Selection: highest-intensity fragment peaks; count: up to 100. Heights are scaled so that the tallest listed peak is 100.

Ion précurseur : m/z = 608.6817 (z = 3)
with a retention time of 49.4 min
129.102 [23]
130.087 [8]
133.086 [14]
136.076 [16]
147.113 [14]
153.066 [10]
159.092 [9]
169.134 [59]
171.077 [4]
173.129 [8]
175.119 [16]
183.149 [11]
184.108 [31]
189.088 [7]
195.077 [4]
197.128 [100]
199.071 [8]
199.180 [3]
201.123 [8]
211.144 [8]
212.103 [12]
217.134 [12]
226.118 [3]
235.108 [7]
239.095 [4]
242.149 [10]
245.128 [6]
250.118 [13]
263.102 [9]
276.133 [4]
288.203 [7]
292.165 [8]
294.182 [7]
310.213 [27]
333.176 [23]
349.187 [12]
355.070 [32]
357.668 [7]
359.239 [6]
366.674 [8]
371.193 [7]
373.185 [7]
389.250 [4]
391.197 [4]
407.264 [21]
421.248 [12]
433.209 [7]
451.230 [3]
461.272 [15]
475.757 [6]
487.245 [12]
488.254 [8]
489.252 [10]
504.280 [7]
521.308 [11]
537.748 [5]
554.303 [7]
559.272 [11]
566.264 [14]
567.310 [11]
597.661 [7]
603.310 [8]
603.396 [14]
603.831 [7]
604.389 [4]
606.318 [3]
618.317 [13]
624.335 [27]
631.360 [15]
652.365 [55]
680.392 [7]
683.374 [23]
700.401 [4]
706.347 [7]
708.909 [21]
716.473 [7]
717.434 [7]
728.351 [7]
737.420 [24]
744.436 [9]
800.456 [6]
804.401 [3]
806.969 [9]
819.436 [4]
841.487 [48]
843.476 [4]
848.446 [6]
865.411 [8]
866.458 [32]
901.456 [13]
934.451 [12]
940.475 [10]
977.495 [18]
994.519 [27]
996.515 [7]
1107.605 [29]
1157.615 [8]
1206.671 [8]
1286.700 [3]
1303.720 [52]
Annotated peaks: 147.113 is y1 +K, 333.176 is y3 +GE, 461.272 is y4 +K, 624.335 is y5 +Y, 737.420 is y6 +I, 866.458 is y7 +E, 994.519 is y8 +Q, 1107.605 is y9 +L, 554.303 is y9(2+), 1206.671 is y10 +V, 1303.720 is y11 +P, 652.365 is y11(2+), 708.909 is y12(2+) +I, 806.969 is y14(2+) +PV, 212.103 is b2 +NP, 521.308 is b5 +PVI, 717.434 is b7 +PV, 129.102 is y1-H2O, 130.087 is y1-NH3, 606.318 is y5-H2O, 848.446 is y7-H2O, 977.495 is y8-NH3, 489.252 is y8-NH3(2+), 1286.700 is y11-NH3, 195.077 is b2-NH3, 391.197 is b4-NH3, 504.280 is b5-NH3, 700.401 is b7-NH3, 184.108 is a2, 294.182 is internal PPV, 310.213 is internal PVI, 349.187 is internal YKG, 371.193 is internal LQE, 407.264 is internal PPVI, 567.310 is internal PVLQE, 136.076 is Imm-Y
Best hit: NPPVIPVLQEIYKGEK
Estimated probability: 0.99
Mods: none; Share of listed intensity explained: 45%; Cleavages seen: 12 of 15; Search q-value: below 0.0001; From protein: Terminal uridylyltransferase 7 (TUT7, Q5VYS8); Residues: 1185-1200; Species: Homo sapiens; Precursor neutral mass: 1823.023 Da; Order not fixed by the main ion series: N1-P2, P3-V4, G14-E15

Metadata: Species of origin: Homo sapiens. Sample conditions: strain: HEK293T; material: cells; treatment: paclitaxel (mitotic arrest); time: mitosis; medium: DMEM with 10% fetal bovine serum; extract: anti-FLAG immunoprecipitation, in-gel digest. Protease used: trypsin. Recorded with HCD fragmentation (instrument: Q Exactive HF).